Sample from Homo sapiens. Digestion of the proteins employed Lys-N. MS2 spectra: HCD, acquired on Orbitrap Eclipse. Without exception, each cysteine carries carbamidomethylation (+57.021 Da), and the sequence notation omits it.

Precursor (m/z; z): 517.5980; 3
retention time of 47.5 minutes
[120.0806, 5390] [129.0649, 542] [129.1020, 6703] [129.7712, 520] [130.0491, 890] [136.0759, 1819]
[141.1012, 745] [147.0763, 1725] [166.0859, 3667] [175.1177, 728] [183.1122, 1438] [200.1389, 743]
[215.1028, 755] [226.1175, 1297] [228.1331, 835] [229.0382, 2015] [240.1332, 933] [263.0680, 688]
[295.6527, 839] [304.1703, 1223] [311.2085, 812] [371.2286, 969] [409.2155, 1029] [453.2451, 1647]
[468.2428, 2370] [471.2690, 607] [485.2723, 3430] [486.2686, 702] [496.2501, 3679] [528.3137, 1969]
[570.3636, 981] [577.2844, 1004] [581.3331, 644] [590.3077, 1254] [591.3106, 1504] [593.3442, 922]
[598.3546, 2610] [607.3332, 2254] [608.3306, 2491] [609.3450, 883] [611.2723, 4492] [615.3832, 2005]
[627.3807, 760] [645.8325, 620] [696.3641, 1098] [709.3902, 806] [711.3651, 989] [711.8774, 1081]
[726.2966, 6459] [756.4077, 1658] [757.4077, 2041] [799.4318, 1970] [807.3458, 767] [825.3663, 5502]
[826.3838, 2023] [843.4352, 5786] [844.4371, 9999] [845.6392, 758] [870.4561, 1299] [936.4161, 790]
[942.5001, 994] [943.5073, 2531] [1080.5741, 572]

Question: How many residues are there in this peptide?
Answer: The peptide has 13 residues.

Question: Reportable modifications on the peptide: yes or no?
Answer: Modifications to report: none.

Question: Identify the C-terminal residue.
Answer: R, arginine.

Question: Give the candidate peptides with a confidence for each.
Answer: KELNIQVDDSYAR 0.99

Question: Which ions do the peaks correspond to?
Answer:
Imm-Y 136.0759
y1 175.1177
b2-18 240.1332
b3 371.2286
y3 409.2155
b4-17 468.2428
b4 485.2723
y4 496.2501
b5-17 581.3331
b5 598.3546
y5 611.2723
b6-17 709.3902
y6 726.2966
y7-18 807.3458
y7 825.3663
y8-17 936.4161

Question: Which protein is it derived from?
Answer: 1-phosphatidylinositol 4,5-bisphosphate phosphodiesterase delta-1 (PLCD1, P51178), residues 170 to 182.

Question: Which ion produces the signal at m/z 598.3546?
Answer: The signal at m/z 598.3546 is annotated b5: the first 5 residues (KELNI), charge 1+.

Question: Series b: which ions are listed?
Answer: b3, b4 and b5.

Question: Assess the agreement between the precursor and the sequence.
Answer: Against the calculated m/z of 517.5985, the error is -0.9 ppm.